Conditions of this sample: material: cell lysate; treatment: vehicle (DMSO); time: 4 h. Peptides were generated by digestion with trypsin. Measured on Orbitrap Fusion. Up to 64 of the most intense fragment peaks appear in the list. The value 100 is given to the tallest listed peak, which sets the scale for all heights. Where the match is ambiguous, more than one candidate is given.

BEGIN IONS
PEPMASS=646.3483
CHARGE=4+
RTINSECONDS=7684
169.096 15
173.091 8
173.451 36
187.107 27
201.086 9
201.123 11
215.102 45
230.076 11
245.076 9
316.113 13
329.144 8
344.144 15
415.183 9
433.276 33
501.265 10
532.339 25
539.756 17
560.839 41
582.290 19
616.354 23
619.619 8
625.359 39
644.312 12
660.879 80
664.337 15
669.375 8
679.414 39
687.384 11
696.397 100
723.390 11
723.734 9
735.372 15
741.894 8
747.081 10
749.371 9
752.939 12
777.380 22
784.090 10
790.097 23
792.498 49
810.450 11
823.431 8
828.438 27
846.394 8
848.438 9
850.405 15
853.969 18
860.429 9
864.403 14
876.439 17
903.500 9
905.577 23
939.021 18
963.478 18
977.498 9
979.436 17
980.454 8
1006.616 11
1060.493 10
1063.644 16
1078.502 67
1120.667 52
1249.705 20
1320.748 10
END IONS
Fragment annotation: 433.276 y4 | 532.339 y5 | 679.414 y6 | 792.498 y7 | 905.577 y8 | 1006.616 y9 | 1063.644 y10 | 1120.667 y11 | 560.839 y11(2+) | 1249.705 y12 | 625.359 y12(2+) | 1320.748 y13 | 660.879 y13(2+) | 696.397 y14(2+) | 752.939 y15(2+) | 810.450 y16(2+) | 853.969 y17(2+) | 903.500 y18(2+) | 939.021 y19(2+) | 747.081 y22(3+) | 790.097 y23(3+) | 828.438 y24(3+) | 215.102 b2 | 344.144 b3 | 415.183 b4 | 777.380 b7 | 876.439 b8 | 963.478 b9 | 1078.502 b10 | 539.756 b10(2+) | 616.354 y12-H2O(2+) | 687.384 y14-H2O(2+) | 1060.493 b10-H2O | 187.107 a2 | 173.091 int EA-CO | 201.086 int EA | 245.076 int DE | 316.113 int DEA | 329.144 int AAEG
Ranked matches:
* VDEAYKAVSDIAAEGGTILFVGTKK	99%
Modifications: none; Elemental formula: C116H188N28O38; Theoretical neutral mass: 2581.3639 Da; Intensity explained: 77%; Bonds covered: 20 of 24; Precursor neutral mass: 2581.364 Da; Order taken from the database: Y5-K6, G22-K25